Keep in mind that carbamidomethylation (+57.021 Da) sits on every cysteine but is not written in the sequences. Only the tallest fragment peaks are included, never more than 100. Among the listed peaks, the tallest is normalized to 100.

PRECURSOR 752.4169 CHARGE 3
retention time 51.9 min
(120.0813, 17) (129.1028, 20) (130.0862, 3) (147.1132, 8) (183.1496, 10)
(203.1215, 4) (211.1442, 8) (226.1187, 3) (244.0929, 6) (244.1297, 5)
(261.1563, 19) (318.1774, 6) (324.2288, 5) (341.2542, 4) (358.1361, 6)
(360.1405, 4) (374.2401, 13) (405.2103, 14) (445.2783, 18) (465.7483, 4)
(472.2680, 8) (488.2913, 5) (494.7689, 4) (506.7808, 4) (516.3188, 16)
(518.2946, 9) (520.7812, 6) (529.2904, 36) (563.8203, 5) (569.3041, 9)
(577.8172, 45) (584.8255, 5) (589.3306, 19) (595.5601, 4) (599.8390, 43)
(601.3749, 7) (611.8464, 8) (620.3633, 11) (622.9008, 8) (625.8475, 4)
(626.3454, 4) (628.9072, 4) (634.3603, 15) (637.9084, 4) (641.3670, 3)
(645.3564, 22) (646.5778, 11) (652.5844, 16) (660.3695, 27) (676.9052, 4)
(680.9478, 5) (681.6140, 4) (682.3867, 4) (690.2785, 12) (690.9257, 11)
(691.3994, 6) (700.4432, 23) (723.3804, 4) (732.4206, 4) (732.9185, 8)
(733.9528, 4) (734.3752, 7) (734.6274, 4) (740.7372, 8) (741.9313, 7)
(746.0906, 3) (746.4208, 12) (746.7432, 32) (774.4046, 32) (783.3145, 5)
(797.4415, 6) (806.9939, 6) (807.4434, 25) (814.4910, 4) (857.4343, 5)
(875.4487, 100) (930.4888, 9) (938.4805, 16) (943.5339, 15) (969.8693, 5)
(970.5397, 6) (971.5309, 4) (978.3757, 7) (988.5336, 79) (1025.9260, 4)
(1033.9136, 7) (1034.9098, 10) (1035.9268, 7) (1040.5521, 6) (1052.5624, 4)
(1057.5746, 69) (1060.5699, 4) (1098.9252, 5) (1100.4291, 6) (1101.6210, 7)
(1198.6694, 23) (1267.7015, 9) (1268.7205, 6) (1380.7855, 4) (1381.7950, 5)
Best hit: KIVM(ox)LVNENPLLTEEAALNK
ID confidence: confident
Molecular formula: C99H171N25O32S; Calculated monoisotopic mass: 2254.2243 Da; Cleavages seen: 17 of 19; Source protein: Ankyrin repeat and MYND domain-containing protein 2 (ANKMY2, Q8IV38); Residues: 177-196; Stretches of unproven order: K1-V3
Fragment ions:
129.1028: y1-H2O
130.0862: y1-NH3
147.1132: y1
183.1496: PL-CO internal
211.1442: PL internal
244.0929: NE internal
244.1297: y2-NH3
261.1563: y2
324.2288: b3-NH3
341.2542: b3
358.1361: NEN internal
360.1405: TEE internal
374.2401: y3
445.2783: y4
472.2680: b8^2+
488.2913: b4
494.7689: y9^2+
516.3188: y5
520.7812: b9-NH3^2+
529.2904: b9^2+
569.3041: b10-NH3^2+
577.8172: b10^2+
599.8390: y11^2+
601.3749: b5
625.8475: b11-NH3^2+
626.3454: b11-NH3^2+ isotope
634.3603: b11^2+
645.3564: y6
682.3867: b12-NH3^2+
700.4432: b6
732.4206: b13-H2O^2+
732.9185: b13-NH3^2+
746.4208: p-H2O^3+
746.7432: p-NH3^3+
774.4046: y7
797.4415: b14-NH3^2+
814.4910: b7
857.4343: y8-H2O
875.4487: y8
943.5339: b8
988.5336: y9
1040.5521: b9-NH3
1057.5746: b9
1101.6210: y10
1198.6694: y11
1267.7015: b11
1380.7855: b12
1381.7950: b12 isotope

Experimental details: This one is from Homo sapiens. The peptide ions were fragmented by HCD.